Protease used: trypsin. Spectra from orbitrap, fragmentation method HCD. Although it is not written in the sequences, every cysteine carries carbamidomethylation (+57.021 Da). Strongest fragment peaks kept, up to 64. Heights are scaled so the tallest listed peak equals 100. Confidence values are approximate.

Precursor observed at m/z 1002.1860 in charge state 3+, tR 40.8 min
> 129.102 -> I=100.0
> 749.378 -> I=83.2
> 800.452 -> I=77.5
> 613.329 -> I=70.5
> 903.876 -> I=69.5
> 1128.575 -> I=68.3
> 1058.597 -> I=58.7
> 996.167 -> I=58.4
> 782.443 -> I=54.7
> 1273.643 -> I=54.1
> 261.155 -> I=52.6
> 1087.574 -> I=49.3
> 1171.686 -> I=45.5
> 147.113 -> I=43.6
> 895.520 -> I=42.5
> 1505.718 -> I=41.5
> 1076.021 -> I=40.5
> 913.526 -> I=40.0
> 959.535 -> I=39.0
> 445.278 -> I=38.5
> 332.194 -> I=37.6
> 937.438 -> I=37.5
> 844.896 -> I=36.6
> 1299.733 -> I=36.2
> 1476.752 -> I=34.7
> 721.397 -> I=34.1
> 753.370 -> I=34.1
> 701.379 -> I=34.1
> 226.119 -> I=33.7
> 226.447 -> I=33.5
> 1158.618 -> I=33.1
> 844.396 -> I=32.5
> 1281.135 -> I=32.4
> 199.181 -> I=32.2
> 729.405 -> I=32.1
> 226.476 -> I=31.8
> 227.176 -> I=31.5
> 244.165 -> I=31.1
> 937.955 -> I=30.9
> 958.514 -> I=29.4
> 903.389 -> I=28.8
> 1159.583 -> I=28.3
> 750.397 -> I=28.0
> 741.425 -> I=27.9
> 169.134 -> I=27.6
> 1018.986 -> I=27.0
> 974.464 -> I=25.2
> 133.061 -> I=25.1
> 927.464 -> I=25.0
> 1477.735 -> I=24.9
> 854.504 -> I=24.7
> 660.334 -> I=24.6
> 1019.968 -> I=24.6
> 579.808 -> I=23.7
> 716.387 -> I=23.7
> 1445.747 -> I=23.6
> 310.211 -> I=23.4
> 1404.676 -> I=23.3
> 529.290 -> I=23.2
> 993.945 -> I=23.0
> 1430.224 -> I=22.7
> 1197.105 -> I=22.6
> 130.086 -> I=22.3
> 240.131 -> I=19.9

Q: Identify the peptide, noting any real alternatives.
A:
1. ILAEANHPLVIQAETMDAGADKAAELANK - almost certain

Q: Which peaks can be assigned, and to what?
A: 129.10 y1-18, 130.09 y1-17, 147.11 y1, 199.18 a2, 227.18 b2, 261.16 y2, 310.21 internal PLV, 332.19 y3, 445.28 y4, 579.81 y12(2+), 716.39 y7, 753.37 y15(2+), 844.40 y17-18(2+), 844.90 y17-17(2+), 959.54 b9, 996.17 p-18(3+), 1058.60 b10, 1087.57 y11, 1128.58 y22(2+), 1158.62 y12, 1171.69 b11, 1197.11 y23(2+), 1273.64 y13, 1281.14 y25-17(2+), 1299.73 b12, 1404.68 y14, 1505.72 y15

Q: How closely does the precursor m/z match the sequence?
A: Theoretical m/z 1002.1851; mass error +0.9 ppm.

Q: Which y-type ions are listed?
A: y1, y2, y3, y4, y7, y11, y12, y13, y14, y15, y22 and y23.

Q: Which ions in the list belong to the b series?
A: b2, b9, b10, b11 and b12.

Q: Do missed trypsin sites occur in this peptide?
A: The peptide has 1, after K22.